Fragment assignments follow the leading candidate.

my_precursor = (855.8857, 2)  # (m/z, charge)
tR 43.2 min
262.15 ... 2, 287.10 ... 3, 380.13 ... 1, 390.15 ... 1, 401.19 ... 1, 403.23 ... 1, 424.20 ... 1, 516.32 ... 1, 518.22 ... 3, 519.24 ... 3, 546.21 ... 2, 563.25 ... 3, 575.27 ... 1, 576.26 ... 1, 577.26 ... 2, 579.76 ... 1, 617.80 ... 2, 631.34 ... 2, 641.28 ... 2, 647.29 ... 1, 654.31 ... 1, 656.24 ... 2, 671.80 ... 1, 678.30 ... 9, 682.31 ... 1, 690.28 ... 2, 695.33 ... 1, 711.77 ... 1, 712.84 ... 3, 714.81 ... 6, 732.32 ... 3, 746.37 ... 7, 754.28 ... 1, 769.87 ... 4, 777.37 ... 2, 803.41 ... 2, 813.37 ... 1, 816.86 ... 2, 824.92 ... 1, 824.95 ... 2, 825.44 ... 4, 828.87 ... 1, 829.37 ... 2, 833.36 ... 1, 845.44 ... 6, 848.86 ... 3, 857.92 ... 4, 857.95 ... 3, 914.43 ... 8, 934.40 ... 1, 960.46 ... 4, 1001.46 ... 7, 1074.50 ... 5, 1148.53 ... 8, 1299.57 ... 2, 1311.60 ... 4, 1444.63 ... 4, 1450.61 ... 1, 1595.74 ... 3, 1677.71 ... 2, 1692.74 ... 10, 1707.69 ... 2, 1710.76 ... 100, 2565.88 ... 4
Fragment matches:
* 262.15 = y2
* 577.26 = y5
* 678.30 = y6
* 777.37 = y7
* 914.43 = y8
* 1001.46 = y9
* 1148.53 = y10
* 1311.60 = y11
* 712.84 = y12²⁺
* 769.87 = y13²⁺
* 1595.74 = y14
* 287.10 = b3
* 563.25 = b5
* 934.40 = b8
* 647.29 = y11-H2O²⁺
* 546.21 = b5-NH3
* 1710.76 = p
Top hit: DGNLYFSHVTEADSR
Match confidence: 99%
Modifications: none | Calculated mass: 1709.7645 Da | Mass error: -4.5 ppm | Share of listed intensity explained: 58% | Bonds covered: 11 of 14 | Measured neutral mass: 1709.757 Da

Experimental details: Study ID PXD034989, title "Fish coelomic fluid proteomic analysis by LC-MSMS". For digestion, trypsin was used. Instrument | timsTOF Pro.